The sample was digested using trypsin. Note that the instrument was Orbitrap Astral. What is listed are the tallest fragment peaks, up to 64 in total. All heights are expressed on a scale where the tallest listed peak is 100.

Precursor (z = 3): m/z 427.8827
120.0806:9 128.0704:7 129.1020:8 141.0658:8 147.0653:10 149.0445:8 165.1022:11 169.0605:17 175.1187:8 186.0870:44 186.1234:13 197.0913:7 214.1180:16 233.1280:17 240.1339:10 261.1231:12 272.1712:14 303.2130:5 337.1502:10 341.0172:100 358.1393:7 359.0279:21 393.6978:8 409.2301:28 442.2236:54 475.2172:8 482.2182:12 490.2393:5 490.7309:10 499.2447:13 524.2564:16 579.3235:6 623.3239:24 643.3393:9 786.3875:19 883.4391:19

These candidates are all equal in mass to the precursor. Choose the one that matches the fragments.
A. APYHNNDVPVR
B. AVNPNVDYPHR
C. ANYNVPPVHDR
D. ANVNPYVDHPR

Candidate D, ANVNPYVDHPR.

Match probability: 0.99
Ions assigned: b2-NH3 169.06, y1 175.12, b2 186.09, int NV-CO 186.12, int NV 214.12, int PY-CO 233.13, int PY 261.12, y2 272.17, y6++ 393.70, y3 409.23, y7++ 442.22, int PYVD 475.22, y8-H2O++ 490.24, y8-NH3++ 490.73, y8++ 499.24, y4 524.26, y5 623.32, y6 786.39, y7 883.44